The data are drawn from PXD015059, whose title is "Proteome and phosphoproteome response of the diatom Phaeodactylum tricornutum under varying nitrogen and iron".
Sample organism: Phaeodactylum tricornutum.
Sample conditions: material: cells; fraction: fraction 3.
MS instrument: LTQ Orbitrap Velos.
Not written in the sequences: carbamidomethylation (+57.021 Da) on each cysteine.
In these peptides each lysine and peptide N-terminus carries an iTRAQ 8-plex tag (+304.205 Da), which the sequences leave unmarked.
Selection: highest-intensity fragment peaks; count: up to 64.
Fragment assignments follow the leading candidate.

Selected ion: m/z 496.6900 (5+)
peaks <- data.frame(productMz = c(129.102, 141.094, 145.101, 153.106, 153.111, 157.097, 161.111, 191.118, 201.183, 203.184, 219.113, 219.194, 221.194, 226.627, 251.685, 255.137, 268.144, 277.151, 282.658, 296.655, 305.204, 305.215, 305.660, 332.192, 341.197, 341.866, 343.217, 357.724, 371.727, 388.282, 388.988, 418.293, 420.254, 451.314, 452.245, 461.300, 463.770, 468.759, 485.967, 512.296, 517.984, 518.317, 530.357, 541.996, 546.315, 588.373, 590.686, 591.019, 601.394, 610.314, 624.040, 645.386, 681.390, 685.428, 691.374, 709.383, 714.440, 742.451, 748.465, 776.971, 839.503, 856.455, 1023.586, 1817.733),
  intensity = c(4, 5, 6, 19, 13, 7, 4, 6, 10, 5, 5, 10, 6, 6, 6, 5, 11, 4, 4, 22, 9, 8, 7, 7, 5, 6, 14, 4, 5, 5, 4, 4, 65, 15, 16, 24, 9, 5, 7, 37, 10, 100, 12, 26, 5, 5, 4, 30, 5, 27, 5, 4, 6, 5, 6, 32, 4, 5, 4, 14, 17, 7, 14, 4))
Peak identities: {"y1": 451.31, "y2": 588.37, "y3": 685.43, "y3^2": 343.22, "y4": 742.45, "y4^2": 371.73, "y5": 839.50, "y5^2": 420.25, "y6^2": 463.77, "y7": 1023.59, "y7^2": 512.30, "y7^3": 341.87, "y8^3": 485.97, "y9^2": 776.97, "y9^3": 518.32, "y10^3": 542.00, "y11^3": 591.02, "y12^3": 624.04, "b1": 452.25, "b3": 610.31, "b4": 709.38, "b5": 856.46, "b3-CH4SO": 546.32, "b4-CH4SO": 645.39, "b4-H2O": 691.37, "a4": 681.39, "internal-GV-CO": 129.10, "internal-GV": 157.10, "internal-FA-CO": 191.12, "internal-FA": 219.11, "internal-PK": 530.36, "internal-APK": 601.39, "internal-PKPS": 714.44, "internal-FAPK": 748.47, "intact tag": 305.22}
First choice: M(+15.99)TGVFAPKPSPGPHK [0.99]
Share of listed intensity explained: 70%; Observed mass: 2478.414 Da; Stretches of unproven order: T2-G3